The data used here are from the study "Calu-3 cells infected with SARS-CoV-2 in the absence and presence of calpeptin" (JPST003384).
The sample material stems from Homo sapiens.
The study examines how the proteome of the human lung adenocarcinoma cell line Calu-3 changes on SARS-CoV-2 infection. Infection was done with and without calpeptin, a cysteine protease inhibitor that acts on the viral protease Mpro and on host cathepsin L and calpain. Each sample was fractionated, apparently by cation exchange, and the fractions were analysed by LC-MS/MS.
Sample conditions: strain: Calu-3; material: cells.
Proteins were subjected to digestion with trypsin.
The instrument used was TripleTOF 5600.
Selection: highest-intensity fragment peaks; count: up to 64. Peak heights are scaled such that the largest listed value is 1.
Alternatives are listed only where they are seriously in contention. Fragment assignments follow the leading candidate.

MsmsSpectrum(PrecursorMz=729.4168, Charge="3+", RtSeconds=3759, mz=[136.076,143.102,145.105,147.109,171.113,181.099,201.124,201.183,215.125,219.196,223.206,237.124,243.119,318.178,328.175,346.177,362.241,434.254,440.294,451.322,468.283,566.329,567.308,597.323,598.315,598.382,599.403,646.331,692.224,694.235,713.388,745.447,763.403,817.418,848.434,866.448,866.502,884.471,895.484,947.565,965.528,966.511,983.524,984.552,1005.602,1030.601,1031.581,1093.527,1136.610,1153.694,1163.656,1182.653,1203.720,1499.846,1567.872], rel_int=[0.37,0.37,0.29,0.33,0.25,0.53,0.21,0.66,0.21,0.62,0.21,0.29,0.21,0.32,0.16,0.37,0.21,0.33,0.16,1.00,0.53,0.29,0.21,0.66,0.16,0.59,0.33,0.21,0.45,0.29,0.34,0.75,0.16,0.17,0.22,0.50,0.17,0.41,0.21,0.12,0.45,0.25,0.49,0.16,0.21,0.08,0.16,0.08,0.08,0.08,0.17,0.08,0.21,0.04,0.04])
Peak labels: 451.322 [y1 +K[iTRAQ8plex]] | 598.382 [y2 +F] | 745.447 [y3 +F] | 1005.602 [y5 +FL] | 1203.720 [y7 +PT] | 468.283 [b1 +[iTRAQ8plex]-Y] | 597.323 [b2 +E] | 884.471 [b5 +ISS] | 983.524 [b6 +V] | 866.448 [b5-H2O] | 965.528 [b6-H2O] | 346.177 [PTF internal] | 136.076 [imm. Y]
Best hit: [iTRAQ8plex]-YEISSVPTFLFFK[iTRAQ8plex] (prob. 99%)
Modifications: an iTRAQ 8-plex tag on the N-terminus and an iTRAQ 8-plex tag on K13
Elemental formula: C93[13C]14H160N20[15N]2O26
Precursor mass error: +0.1 ppm
Explained intensity: 40%
Backbone bonds with an ion: 8 of 12
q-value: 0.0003
Protein match: Glutaredoxin-3 (GLRX3, O76003)
Organism: Homo sapiens
Order not fixed by the main ion series: I3-S5, P7-T8, F9-L10